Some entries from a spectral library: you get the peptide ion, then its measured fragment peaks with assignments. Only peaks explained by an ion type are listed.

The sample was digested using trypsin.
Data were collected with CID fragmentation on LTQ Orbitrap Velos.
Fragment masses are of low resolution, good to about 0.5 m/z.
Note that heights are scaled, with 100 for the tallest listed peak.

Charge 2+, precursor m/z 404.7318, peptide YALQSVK
[147.08,2] y1
[207.08,32] a2
[235.06,32] b2
[333.24,6] y3
[348.37,5] b3
[395.50,8] precursor-H2O^2
[461.33,12] y4
[462.27,1] y4 13C
[476.27,2] b4
[546.38,6] b5-NH3
[574.41,100] y5
[575.39,16] y5 13C
[645.47,19] y6
[646.49,4] y6 13C
Chance of being right: 99%